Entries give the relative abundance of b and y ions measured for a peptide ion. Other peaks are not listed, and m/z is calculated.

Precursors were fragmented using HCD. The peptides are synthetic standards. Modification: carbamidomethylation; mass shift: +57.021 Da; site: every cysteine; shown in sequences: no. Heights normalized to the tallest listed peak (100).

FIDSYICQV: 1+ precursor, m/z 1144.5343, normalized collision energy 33
ion at 246.145, 36 "y2"
ion at 261.160, 100 "b2"
ion at 376.187, 85 "b3"
ion at 406.175, 83 "y3"
ion at 463.219, 62 "b4"
ion at 626.282, 48 "b5"
ion at 739.366, 8 "b6"

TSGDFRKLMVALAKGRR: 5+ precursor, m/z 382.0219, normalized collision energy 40
ion at 175.119, 100 "y1"
ion at 189.087, 5 "b2"
ion at 194.624, 2 "y3^2"
ion at 258.672, 9 "y4^2"
ion at 294.190, 21 "y5^2"
ion at 350.732, 21 "y6^2"
ion at 386.251, 38 "y7^2"
ion at 388.242, 11 "y3"
ion at 435.785, 18 "y8^2"
ion at 501.305, 11 "y9^2"
ion at 515.989, 7 "y13^3"
ion at 516.336, 11 "y4"
ion at 557.848, 3 "y10^2"
ion at 587.374, 12 "y5"
ion at 621.895, 4 "y11^2"
ion at 660.361, 7 "b12^2"
ion at 700.458, 3 "y6"
ion at 771.495, 3 "y7"

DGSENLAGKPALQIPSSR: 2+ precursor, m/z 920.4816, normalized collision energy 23
ion at 175.119, 3 "y1"
ion at 446.236, 35 "y4"
ion at 559.320, 5 "y5"
ion at 616.257, 16 "b6"
ion at 687.294, 15 "b7"
ion at 726.420, 18 "y14^2"
ion at 744.316, 5 "b8"
ion at 834.457, 3 "y16^2"
ion at 862.968, 61 "y17^2"
ion at 872.411, 25 "b9"
ion at 968.552, 100 "y9"
ion at 1096.647, 4 "y10"
ion at 1153.669, 23 "y11"
ion at 1224.706, 15 "y12"
ion at 1281.643, 8 "b13"
ion at 1394.727, 11 "b14"

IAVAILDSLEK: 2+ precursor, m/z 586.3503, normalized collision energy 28
ion at 147.113, 8 "y1"
ion at 185.128, 88 "b2"
ion at 276.155, 2 "y2"
ion at 284.197, 43 "b3"
ion at 355.234, 34 "b4"
ion at 389.239, 2 "y3"
ion at 409.237, 6 "y7^2"
ion at 468.318, 12 "b5"
ion at 476.271, 9 "y4"
ion at 494.290, 15 "y9^2"
ion at 529.808, 2 "y10^2"
ion at 581.402, 3 "b6"
ion at 591.298, 27 "y5"
ion at 704.383, 68 "y6"
ion at 817.467, 63 "y7"
ion at 888.504, 100 "y8"
ion at 987.572, 74 "y9"
ion at 1058.609, 27 "y10"

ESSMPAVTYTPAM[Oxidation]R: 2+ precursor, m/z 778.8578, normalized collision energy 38
ion at 175.119, 73 "y1"
ion at 217.082, 13 "b2"
ion at 304.114, 95 "b3"
ion at 490.244, 68 "y4"
ion at 591.292, 43 "y5"
ion at 754.355, 48 "y6"
ion at 855.403, 100 "y7"
ion at 954.471, 46 "y8"
ion at 1025.508, 28 "y9"
ion at 1122.561, 70 "y10"

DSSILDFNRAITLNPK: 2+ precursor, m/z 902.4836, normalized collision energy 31
ion at 147.113, 14 "y1"
ion at 203.066, 2 "b2"
ion at 244.166, 100 "y2"
ion at 290.098, 9 "b3"
ion at 358.208, 21 "y3"
ion at 403.182, 7 "b4"
ion at 471.293, 4 "y4"
ion at 516.266, 2 "b5"
ion at 524.757, 2 "b9^2"
ion at 560.275, 2 "b10^2"
ion at 572.340, 9 "y5"
ion at 587.341, 12 "y10^2"
ion at 631.293, 1 "b6"
ion at 644.854, 2 "y11^2"
ion at 667.341, 3 "b12^2"
ion at 701.396, 3 "y12^2"
ion at 756.461, 2 "y7"
ion at 757.938, 1 "y13^2"
ion at 778.362, 1 "b7"
ion at 844.970, 10 "y15^2"
ion at 912.562, 1 "y8"
ion at 1026.605, 3 "y9"
ion at 1048.506, 4 "b9"
ion at 1119.543, 6 "b10"
ion at 1173.674, 5 "y10"
ion at 1232.627, 9 "b11"
ion at 1288.701, 8 "y11"
ion at 1333.675, 9 "b12"
ion at 1401.785, 8 "y12"
ion at 1446.759, 13 "b13"
ion at 1560.802, 39 "b14"

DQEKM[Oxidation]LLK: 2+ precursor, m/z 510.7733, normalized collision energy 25
ion at 147.113, 78 "y1"
ion at 244.093, 59 "b2"
ion at 260.197, 24 "y2"
ion at 373.135, 20 "b3"
ion at 373.281, 8 "y3"
ion at 381.179, 9 "b6^2"
ion at 389.231, 3 "y6^2"
ion at 437.721, 3 "b7^2"
ion at 453.260, 100 "y7^2"
ion at 501.230, 5 "b4"
ion at 520.316, 21 "y4"
ion at 648.266, 10 "b5"
ion at 648.411, 34 "y5"
ion at 761.350, 34 "b6"
ion at 777.454, 67 "y6"
ion at 874.434, 51 "b7"

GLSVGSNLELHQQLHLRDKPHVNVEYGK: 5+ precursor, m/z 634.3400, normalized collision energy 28
ion at 147.113, 41 "y1"
ion at 171.113, 98 "b2"
ion at 204.134, 40 "y2"
ion at 258.145, 51 "b3"
ion at 367.198, 31 "y3"
ion at 521.769, 8 "y9^2"
ion at 554.293, 13 "b11^2"
ion at 564.637, 62 "y14^3"
ion at 585.817, 21 "y10^2"
ion at 645.018, 9 "y16^3"
ion at 687.704, 19 "y17^3"
ion at 709.352, 31 "y6"
ion at 728.394, 49 "b8"
ion at 733.391, 80 "y18^3"
ion at 771.085, 61 "y19^3"
ion at 808.420, 35 "y7"
ion at 814.100, 46 "y20^3"
ion at 846.452, 37 "y14^2"
ion at 851.794, 24 "y21^3"
ion at 889.809, 27 "y22^3"
ion at 918.819, 17 "y23^3"
ion at 937.826, 100 "y24^3"

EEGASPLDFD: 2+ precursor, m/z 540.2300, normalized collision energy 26
ion at 134.045, 94 "y1"
ion at 259.092, 16 "b2"
ion at 281.113, 100 "y2"
ion at 387.151, 4 "b4"
ion at 396.140, 10 "y3"
ion at 684.320, 13 "b7"
ion at 799.347, 14 "b8"
ion at 821.368, 14 "y8"

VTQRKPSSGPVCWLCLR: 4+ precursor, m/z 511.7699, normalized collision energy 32
ion at 175.119, 15 "y1"
ion at 201.123, 13 "b2"
ion at 224.620, 3 "y3^2"
ion at 281.163, 7 "y4^2"
ion at 288.203, 10 "y2"
ion at 329.182, 2 "b3"
ion at 346.861, 2 "b10^3"
ion at 374.202, 4 "y5^2"
ion at 448.234, 100 "y3"
ion at 454.217, 4 "y6^2"
ion at 471.262, 51 "b9^2"
ion at 485.283, 9 "b4"
ion at 519.788, 17 "b10^2"
ion at 561.318, 91 "y4"
ion at 569.322, 64 "b11^2"
ion at 586.292, 1 "b15^3"
ion at 649.338, 46 "b12^2"
ion at 742.377, 12 "b13^2"
ion at 747.397, 74 "y5"
ion at 907.428, 15 "y6"
ion at 941.516, 3 "b9"
ion at 1038.569, 3 "b10"
ion at 1160.570, 1 "y9"

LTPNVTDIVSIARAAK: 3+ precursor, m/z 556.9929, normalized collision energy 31
ion at 147.113, 15 "y1"
ion at 215.139, 30 "b2"
ion at 315.208, 2 "y6^2"
ion at 358.724, 8 "y7^2"
ion at 408.259, 4 "y8^2"
ion at 445.288, 2 "y4"
ion at 464.801, 10 "y9^2"
ion at 516.325, 15 "y5"
ion at 522.314, 7 "y10^2"
ion at 572.838, 19 "y11^2"
ion at 622.372, 27 "y12^2"
ion at 629.409, 12 "y6"
ion at 679.394, 39 "y13^2"
ion at 716.441, 46 "y7"
ion at 727.920, 100 "y14^2"
ion at 741.378, 2 "b7"
ion at 778.444, 3 "y15^2"
ion at 815.510, 24 "y8"
ion at 928.594, 8 "y9"
ion at 1043.621, 9 "y10"
ion at 1144.668, 19 "y11"
ion at 1243.737, 7 "y12"

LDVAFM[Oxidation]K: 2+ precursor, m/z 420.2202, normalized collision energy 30
ion at 147.113, 19 "y1"
ion at 229.118, 90 "b2"
ion at 294.148, 24 "y2"
ion at 306.165, 6 "y5^2"
ion at 328.187, 12 "b3"
ion at 399.224, 3 "b4"
ion at 441.217, 45 "y3"
ion at 512.254, 80 "y4"
ion at 611.322, 100 "y5"
ion at 726.349, 89 "y6"